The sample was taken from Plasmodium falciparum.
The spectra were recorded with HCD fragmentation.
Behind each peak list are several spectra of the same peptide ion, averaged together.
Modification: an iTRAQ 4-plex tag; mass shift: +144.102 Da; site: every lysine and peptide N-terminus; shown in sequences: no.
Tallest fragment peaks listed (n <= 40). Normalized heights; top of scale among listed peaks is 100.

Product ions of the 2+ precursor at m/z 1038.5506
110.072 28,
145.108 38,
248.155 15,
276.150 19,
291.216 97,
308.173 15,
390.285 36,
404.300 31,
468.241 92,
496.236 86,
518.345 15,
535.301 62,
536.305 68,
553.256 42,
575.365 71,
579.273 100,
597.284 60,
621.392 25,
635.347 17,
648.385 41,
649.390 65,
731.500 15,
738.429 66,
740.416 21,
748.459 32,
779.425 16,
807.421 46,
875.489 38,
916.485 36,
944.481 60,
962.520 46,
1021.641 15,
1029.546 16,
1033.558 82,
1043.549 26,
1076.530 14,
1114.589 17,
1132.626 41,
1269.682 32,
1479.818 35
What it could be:
1. MGYTPLHVASHYGNIK: very high, 99%
PTMs: only the fixed ones
Theoretical neutral mass: 2075.0866 Da
Intensity explained: 75%
Fragment ions:
579.273 b4-18
291.216 y1
468.241 a3
496.236 b3
1033.558 y8
575.365 y4
738.429 y5
944.481 b7
597.284 b4
807.421 b6
962.520 y7
1132.626 y9
875.489 y6
145.108 whole tag
916.485 a7
1479.818 y12
1269.682 y10
404.300 y2
110.072 imm. H
1043.549 b8
740.416 y12(2+)
276.150 b1
635.347 y10(2+)
1114.589 b9
1029.546 precursor-18(2+)
779.425 a6
308.173 internal HVA
518.345 y3
248.155 a1